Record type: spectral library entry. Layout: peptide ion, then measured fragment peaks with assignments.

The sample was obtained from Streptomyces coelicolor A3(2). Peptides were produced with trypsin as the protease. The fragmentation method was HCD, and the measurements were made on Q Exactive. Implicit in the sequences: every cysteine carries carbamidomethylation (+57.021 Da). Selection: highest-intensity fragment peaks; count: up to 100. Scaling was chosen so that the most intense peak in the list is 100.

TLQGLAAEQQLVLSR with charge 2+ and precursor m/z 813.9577
101.071:43 <imm Q>
103.054:7
108.203:7
110.071:12
120.080:18
127.650:9
129.101:73
130.085:9
136.075:9
141.065:11
143.117:13 <internal GL-CO>
155.117:34
163.788:10
168.076:9
171.111:10 <internal GL>
172.563:8
175.118:51 <y1>
185.164:18
187.142:82 <a2>
197.128:9 <b2-H2O>
201.122:9 <internal LS>
203.119:30
215.137:15 <b2>
242.148:16 <internal LQ>
254.148:15
257.124:11 <internal QQ>
262.149:13 <y2>
282.144:12
283.198:9
299.169:33 <internal LQG>
304.159:40
313.186:8 <internal GLAA>
325.187:16 <b3-H2O>
326.169:17 <b3-NH3>
343.196:10 <b3>
353.177:15
375.234:30 <y3>
382.206:11 <b4-H2O>
384.257:11
474.302:12 <y4>
487.248:36
554.809:9
641.328:10
723.356:15
826.452:10
843.497:17 <y7>
972.537:41 <y8>
1043.574:92 <y9>
1085.576:13
1114.619:100 <y10>
1126.534:10
1145.088:10
1284.703:34 <y12>
1285.728:18
Posterior probability: 0.99

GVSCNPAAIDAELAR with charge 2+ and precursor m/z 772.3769
105.066:12
112.087:3 <imm R-NH3>
120.080:4
127.050:5
129.101:43 <a2>
133.042:3 <imm C(cam)>
143.116:3
147.112:2
155.081:2
157.096:6 <b2>
169.096:11 <internal PA>
175.118:21 <y1>
178.052:4
187.070:2 <internal DA>
212.101:5 <internal NP>
213.030:3
220.074:3 <internal SC-CO>
230.810:3
240.132:13 <internal PAA>
243.143:3
246.152:2 <y2>
248.068:14 <internal SC>
275.079:9 <internal CN>
283.138:3 <internal NPA>
295.139:3
299.167:2
300.153:3 <internal AID>
359.238:6 <y3>
362.110:9 <internal SCN>
364.159:3
410.164:4
513.775:3 <y10++>
553.773:3
559.317:34 <y5>
669.248:3
674.341:26 <y6>
711.865:19
731.369:3
787.427:19 <y7>
788.414:8
858.461:23 <y8>
888.856:3
929.495:15 <y9>
1009.556:3
1026.551:100 <y10>
1140.586:16 <y11>
Posterior probability: 0.99

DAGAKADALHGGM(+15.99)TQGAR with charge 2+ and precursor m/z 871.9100
126.522:4
129.093:5
129.101:42
136.075:18
145.060:5
157.060:7
175.118:24 <y1>
187.070:10 <b2>
196.070:9
200.139:20
214.081:7
244.092:25 <b3>
248.265:5
301.111:8
315.126:16 <b4>
336.229:5
433.211:21
478.441:6
496.252:7 <b6-H2O>
514.262:8 <b6>
523.708:5
537.893:6
550.789:100
557.782:6 <y11++>
629.289:8 <b7>
693.094:5
722.648:12
729.359:38 <y8-CH4SO>
770.335:19
793.356:7 <y8>
814.408:9 <y17++>
825.382:7
831.390:7
839.910:63 <precursor-CH4SO++>
840.402:35
857.362:6
863.399:6 <precursor-NH3++>
866.414:34 <y9-CH4SO>
914.393:22
915.380:21
922.463:7 <a10>
930.409:11 <y9>
950.458:9 <b10>
979.500:10 <y10-CH4SO>
1001.419:29
1050.535:9 <y11-CH4SO>
1088.443:40
1100.580:7
1114.546:8 <y11>
1165.563:22 <y12-CH4SO>
1236.603:9 <y13-CH4SO>
1308.533:6
1562.667:6
1772.121:9
Posterior probability: 0.99

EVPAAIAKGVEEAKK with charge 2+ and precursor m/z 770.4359
129.101:100 <y1-H2O>
130.086:19 <y1-NH3>
136.075:15
137.008:7
138.090:4
141.065:5
141.101:33
143.117:24
147.112:21 <y1>
156.101:6
158.961:3
159.076:5
169.096:48
170.290:4
171.148:15
172.869:3
173.127:99
175.117:15
178.051:57
179.034:4
183.112:20
187.069:4
199.142:4
200.138:20
201.122:67 <a2>
210.023:42
212.020:6
229.117:7 <b2>
230.075:4
235.106:4
240.133:88 <internal PAA>
246.179:18
251.298:3
275.205:16 <y2>
280.164:4
292.584:4
296.199:4
299.941:4
301.112:4
311.168:7
321.710:7
322.182:4
325.222:23
346.244:7 <y3>
353.215:23 <internal PAAI>
379.194:5 <b4-H2O>
396.258:4
415.182:4 <internal GVEE>
450.232:7 <b5-H2O>
463.775:7
468.241:7 <b5>
475.285:5 <y4>
579.345:8
614.317:22
637.839:5
642.412:16
656.380:79 <y13++>
685.342:4
693.363:7
701.872:4
704.378:6
705.407:5
707.406:6
708.426:4
723.524:5
727.406:27
742.404:4 <y7-H2O>
752.399:5
752.889:5
760.415:36 <y7>
761.931:4
800.898:6
809.421:12
813.436:5
840.548:18
888.508:20 <y8>
892.481:7
895.486:7
926.534:18
959.550:37 <y9>
1037.552:7
1072.629:14 <y10>
1078.540:25
1080.561:8
1143.649:8
1176.563:4
1210.589:8
1311.748:14 <y13>
Posterior probability: 0.99

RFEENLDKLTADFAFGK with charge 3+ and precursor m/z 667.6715
101.071:9
101.703:6
102.055:12 <imm E>
105.789:5
107.048:6
108.225:5
110.071:23
112.086:6 <imm R-NH3>
115.086:9
120.080:62 <imm F>
129.101:100 <y1-H2O>
130.085:6 <y1-NH3>
136.075:29
147.112:11 <y1>
155.116:9
159.111:8
171.112:5
173.090:9
173.128:44
173.804:6
175.118:44
183.110:8
185.062:6
186.086:6
186.122:6 <y2-H2O>
187.107:8 <y2-NH3>
199.070:7
199.178:5
200.137:12
201.122:11
204.133:13 <y2>
213.084:6
215.137:7
222.082:6
226.117:13
251.148:7
268.164:6
298.139:6
351.201:12 <y3>
359.025:24
422.231:7
471.266:6
554.303:11
569.297:7
573.298:9 <b9++>
658.356:7
661.845:7
676.301:8 <b5>
677.298:9
723.606:7
761.392:7 <a6>
789.390:9 <b6>
817.277:6
829.394:10
904.411:31 <b7>
921.443:13
935.520:7
969.498:7 <y9>
1275.919:8
Posterior probability: 0.99